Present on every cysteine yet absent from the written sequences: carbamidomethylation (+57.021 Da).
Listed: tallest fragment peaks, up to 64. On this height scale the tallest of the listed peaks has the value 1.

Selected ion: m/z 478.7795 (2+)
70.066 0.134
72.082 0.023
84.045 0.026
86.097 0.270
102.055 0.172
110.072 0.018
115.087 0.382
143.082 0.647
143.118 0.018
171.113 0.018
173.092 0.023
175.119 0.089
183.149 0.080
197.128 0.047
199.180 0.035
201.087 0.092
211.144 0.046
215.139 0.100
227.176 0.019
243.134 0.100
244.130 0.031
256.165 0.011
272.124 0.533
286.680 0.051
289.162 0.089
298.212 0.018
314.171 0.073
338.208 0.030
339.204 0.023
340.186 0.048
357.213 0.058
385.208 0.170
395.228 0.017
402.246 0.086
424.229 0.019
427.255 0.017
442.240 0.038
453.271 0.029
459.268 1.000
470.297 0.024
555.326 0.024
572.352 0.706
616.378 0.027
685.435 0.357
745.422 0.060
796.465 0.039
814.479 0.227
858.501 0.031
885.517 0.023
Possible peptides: {"AAELLGLNR": "confident"}
Explained intensity: 89% | Bonds covered: 8 of 8 | Neutral mass: 955.544 Da | Residues the ladder does not order: none
Peak labels: 459.268 (y4), 572.352 (y5), 143.082 (b2), 272.124 (b3), 115.087 (a2), 685.435 (y6), 86.097 (imm L/I), 814.479 (y7), 102.055 (imm E), 385.208 (b4), 243.134 (int EL), 215.139 (int EL-28), 201.087 (int AE), 175.119 (y1), 289.162 (y2), 402.246 (y3), 314.171 (int AEL), 357.213 (a4), 286.680 (y5^2), 796.465 (y7-18), 442.240 (y4-17), 199.180 (int LL-28), 244.130 (a3), 84.045 (imm E-18), 555.326 (y5-17), 885.517 (y8), 173.092 (int AE-28), 227.176 (int LL), 143.118 (int LG-28), 171.113 (int LG), 427.255 (int AELL)

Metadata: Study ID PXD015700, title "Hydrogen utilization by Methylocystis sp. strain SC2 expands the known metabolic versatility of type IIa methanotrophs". Sample origin: Methylocystis hydrogenophila. Sample conditions: strain: SC2; material: cells. Digest: trypsin. Instrument: Q Exactive.